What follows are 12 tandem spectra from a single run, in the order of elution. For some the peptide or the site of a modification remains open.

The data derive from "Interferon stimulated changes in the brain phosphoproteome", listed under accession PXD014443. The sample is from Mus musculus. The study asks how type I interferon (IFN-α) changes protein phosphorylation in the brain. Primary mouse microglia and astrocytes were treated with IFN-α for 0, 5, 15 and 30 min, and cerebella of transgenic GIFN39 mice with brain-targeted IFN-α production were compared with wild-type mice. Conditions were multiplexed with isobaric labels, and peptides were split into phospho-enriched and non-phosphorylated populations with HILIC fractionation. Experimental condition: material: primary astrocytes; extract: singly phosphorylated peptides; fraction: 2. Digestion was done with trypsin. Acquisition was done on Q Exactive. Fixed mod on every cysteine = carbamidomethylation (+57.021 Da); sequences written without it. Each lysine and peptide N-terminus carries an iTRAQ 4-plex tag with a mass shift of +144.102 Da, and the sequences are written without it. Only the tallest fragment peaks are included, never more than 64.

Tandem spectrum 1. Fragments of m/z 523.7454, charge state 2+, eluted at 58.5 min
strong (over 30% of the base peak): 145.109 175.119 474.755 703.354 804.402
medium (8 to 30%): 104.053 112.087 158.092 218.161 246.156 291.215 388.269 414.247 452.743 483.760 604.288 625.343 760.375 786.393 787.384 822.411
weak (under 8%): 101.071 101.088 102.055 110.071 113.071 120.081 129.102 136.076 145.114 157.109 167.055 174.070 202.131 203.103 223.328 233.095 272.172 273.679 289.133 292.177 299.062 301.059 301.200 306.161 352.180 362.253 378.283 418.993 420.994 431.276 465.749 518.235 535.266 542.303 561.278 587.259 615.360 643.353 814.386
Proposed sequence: TVS[Phospho]QTMR
Certainty: 95%
Competing matches: none
PTMs: phosphorylation on S3
Chemical formula: C36[13C]3H72N12[15N]O16PS
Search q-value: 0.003
Labelled peaks:
y1 +R	175.119
y2 +M	306.161
y4 +QT	535.266
b1 +T	246.156
y1-18	157.109
y1-17	158.092
y2-17	289.133
y4-17	518.235
y5-98	604.288
y6-98	703.354
y6-98^2+	352.180
b3-98	414.247
b4-98	542.303
b5-98	643.353
a1	218.161
parent-98^2+	474.755
int(TM)	233.095
immonium Q	101.071
immonium M	104.053
immonium R-17	112.087
whole tag	145.109

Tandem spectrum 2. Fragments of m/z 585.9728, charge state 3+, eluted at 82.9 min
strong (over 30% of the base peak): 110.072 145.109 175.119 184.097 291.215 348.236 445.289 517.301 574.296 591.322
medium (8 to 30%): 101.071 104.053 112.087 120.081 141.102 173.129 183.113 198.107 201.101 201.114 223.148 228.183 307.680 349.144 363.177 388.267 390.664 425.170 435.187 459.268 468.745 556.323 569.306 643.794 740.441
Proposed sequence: unidentified

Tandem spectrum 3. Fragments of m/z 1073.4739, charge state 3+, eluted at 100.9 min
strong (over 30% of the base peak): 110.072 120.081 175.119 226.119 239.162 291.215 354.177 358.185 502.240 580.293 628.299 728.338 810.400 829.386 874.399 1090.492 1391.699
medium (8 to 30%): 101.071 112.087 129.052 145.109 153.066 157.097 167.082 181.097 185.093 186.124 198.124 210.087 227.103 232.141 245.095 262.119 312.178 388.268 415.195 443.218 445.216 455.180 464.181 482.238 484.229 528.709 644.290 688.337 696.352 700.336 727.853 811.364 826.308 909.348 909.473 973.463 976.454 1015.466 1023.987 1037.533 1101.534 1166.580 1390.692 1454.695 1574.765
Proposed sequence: unknown

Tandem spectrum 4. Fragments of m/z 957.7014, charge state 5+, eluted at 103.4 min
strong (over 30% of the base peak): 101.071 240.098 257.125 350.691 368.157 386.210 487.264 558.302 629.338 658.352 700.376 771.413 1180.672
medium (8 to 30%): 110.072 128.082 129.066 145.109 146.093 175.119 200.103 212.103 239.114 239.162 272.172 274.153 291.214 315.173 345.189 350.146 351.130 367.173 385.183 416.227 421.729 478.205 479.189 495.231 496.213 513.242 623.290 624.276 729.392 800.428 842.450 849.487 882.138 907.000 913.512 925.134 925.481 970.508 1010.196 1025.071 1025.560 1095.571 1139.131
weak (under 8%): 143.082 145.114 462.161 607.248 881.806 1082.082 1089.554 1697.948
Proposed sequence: not identified

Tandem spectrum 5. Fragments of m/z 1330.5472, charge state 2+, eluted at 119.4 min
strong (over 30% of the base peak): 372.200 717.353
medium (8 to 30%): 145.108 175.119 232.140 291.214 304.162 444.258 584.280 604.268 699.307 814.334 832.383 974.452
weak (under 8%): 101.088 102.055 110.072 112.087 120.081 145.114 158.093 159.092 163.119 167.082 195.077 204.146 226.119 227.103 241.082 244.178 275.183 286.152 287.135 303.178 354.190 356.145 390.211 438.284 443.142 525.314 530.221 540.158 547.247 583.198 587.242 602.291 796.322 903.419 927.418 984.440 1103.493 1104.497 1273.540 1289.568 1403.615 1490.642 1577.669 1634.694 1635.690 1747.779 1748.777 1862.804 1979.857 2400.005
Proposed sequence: SAS[Phospho]PDDDLGSSNWEAADLGNEER picked at isotope +1
Certainty: 90%
Competing matches: none
PTMs: phosphorylation on S3
Chemical formula: C102[13C]3H160N30[15N]O48P
Labelled peaks:
y1 +R	175.119
y2 +E	304.162
y4 +NE	547.247
y5 +G	604.268
y6 +L	717.353
y7 +D	832.383
y8 +A	903.419
y9 +A	974.452
y10 +E	1103.493
y11 +W	1289.568
y12 +N	1403.615
y13 +S	1490.642
y14 +S	1577.669
y15 +G	1634.694
y16 +L	1747.779
y17 +D	1862.804
b1 +S	232.140
b2 +A	303.178
y1-17	158.093
y2-18	286.152
y2-17	287.135
y4-17	530.221
y5-17	587.242
b3-98	372.200
b5-98	584.280
b6-98	699.307
b7-98	814.334
b8-98	927.418
b9-98	984.440
a1	204.146
a2	275.183
int(PDDD)	443.142
immonium E	102.055
immonium R-17	112.087
immonium W	159.092
whole tag	145.108
y10 M+1	1104.497
y15 M+1	1635.690
y16 M+1	1748.777

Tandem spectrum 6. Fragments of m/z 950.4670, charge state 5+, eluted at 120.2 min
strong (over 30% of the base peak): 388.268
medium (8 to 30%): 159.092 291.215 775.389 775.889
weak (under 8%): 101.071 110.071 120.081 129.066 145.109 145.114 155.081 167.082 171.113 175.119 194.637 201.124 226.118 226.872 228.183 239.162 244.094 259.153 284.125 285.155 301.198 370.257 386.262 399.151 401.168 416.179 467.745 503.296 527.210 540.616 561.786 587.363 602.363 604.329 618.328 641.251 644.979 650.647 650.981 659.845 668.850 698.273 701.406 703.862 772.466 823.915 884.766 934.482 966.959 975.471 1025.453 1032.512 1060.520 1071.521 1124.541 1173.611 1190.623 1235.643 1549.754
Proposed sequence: no confident match

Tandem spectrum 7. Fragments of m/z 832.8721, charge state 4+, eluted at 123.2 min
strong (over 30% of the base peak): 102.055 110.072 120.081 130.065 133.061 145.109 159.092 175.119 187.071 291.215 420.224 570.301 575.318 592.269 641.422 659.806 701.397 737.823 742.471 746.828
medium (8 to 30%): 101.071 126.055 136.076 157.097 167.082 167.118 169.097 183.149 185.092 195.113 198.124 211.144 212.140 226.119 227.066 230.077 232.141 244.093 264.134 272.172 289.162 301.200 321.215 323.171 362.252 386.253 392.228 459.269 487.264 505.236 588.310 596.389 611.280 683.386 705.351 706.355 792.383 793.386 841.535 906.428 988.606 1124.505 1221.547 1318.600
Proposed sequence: none found

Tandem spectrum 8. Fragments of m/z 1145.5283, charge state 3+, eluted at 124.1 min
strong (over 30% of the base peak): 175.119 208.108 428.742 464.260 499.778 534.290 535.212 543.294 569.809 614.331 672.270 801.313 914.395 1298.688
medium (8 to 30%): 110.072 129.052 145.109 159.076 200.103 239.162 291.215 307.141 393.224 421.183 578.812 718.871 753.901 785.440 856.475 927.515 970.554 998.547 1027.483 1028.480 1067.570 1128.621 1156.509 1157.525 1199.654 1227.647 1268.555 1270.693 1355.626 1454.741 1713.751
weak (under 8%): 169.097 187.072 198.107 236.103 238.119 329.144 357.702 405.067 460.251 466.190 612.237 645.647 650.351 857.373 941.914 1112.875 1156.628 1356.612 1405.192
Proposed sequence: no peptide assigned

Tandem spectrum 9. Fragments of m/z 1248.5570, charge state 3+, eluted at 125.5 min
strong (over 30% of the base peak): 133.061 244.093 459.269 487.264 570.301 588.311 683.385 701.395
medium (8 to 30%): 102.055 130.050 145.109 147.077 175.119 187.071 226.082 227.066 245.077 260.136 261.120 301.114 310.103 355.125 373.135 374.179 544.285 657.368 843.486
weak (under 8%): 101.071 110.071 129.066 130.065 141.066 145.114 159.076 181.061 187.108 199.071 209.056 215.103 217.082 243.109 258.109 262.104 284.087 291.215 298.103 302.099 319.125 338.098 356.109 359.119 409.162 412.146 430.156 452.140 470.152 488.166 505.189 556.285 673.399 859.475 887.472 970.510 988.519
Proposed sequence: unassigned
A peptide near this m/z would explain some peaks: DNLTLWTSENQGDEGDAGEGEN (2+), giving y1 133.061, y2 262.104, y3 319.125, b2 374.179, b3 487.264, y5 505.189, b4 588.311, b5 701.395, b6 887.472, b7 988.519

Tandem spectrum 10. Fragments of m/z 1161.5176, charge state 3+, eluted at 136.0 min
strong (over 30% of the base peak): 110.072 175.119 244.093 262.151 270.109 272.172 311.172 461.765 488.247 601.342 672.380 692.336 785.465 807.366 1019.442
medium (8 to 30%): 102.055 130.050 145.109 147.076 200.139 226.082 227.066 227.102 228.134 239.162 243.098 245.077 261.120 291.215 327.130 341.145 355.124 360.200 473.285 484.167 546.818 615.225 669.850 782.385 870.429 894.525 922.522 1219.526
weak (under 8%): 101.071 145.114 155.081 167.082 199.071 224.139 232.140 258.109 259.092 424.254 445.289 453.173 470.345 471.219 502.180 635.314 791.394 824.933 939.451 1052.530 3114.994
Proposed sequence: unknown

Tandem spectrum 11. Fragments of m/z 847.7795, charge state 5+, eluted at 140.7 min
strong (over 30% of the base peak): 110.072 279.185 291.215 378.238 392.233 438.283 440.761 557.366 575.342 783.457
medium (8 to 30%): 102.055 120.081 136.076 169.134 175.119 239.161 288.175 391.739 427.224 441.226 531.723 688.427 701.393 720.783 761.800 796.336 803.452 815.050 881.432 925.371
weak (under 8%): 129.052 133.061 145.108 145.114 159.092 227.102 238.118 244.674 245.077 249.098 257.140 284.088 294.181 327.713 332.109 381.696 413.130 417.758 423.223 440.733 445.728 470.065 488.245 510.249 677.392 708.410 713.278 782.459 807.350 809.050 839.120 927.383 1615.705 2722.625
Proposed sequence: unknown

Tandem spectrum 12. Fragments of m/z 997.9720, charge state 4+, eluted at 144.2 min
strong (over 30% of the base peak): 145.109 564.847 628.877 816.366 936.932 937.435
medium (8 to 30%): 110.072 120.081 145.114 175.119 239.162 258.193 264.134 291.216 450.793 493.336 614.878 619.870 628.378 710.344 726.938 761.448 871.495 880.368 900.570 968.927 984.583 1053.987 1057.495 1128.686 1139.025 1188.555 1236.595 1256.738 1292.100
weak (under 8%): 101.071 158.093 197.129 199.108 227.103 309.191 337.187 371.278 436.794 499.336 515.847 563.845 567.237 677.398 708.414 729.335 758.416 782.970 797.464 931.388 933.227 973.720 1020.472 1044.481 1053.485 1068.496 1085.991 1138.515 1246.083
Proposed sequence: unassigned